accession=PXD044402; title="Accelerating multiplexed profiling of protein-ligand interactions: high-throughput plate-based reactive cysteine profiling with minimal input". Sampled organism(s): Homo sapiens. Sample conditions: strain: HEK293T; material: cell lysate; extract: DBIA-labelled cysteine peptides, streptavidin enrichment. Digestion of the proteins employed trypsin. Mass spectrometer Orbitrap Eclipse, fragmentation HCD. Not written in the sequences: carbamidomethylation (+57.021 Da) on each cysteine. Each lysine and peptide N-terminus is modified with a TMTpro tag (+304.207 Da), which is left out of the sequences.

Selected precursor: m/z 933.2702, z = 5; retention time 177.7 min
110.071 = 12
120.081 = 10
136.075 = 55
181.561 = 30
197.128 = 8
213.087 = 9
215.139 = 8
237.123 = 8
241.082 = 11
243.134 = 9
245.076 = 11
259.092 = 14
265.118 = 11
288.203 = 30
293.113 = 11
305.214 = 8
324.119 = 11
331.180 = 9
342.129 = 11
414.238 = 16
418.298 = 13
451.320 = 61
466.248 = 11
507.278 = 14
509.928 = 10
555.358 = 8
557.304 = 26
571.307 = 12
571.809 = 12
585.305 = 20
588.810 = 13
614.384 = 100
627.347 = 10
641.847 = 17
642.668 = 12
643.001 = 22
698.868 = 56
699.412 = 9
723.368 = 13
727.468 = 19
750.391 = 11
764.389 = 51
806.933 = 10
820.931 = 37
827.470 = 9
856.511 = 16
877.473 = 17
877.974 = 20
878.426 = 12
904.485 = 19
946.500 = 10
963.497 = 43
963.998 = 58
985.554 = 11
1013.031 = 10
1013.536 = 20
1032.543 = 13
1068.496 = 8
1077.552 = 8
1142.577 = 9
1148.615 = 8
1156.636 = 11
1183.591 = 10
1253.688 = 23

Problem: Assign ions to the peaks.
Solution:
  110.071 immonium H
  136.075 immonium Y
  197.128 internal-TI-H2O
  215.139 internal-TI
  237.123 internal-TY-CO
  241.082 internal-EE-H2O
  243.134 internal-IE
  245.076 internal-DE
  259.092 internal-EE
  265.118 internal-TY
  293.113 internal-YE
  305.214 tag ion
  418.298 b1
  451.320 y1
  466.248 b9^3
  509.928 b10^3
  555.358 b2
  585.305 b7^2
  614.384 y2
  641.847 b8^2
  642.668 b14^3
  643.001 b14^3 M+1
  698.868 b9^2
  727.468 y3
  764.389 b10^2
  820.931 b11^2
  856.511 y4
  877.473 b12^2
  877.974 b12^2 M+1
  904.485 b5
  963.497 b14^2
  963.998 b14^2 M+1
  985.554 y5
  1013.031 b15^2
  1013.536 b15^2 M+1
  1032.543 b6
  1077.552 b16^2
  1148.615 y6
  1183.591 b18-H2O^2

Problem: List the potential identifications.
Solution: LHAYDQHLNMILGDVEETVTTIEIDEETYEEIYK (prob. 99%)

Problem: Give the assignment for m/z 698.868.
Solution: The peak at m/z 698.868 is b9^2: the first 9 residues (LHAYDQHLN), charge 2+.

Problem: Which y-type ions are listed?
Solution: y1, y2, y3, y4, y5 and y6.

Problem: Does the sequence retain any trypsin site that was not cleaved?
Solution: There are none.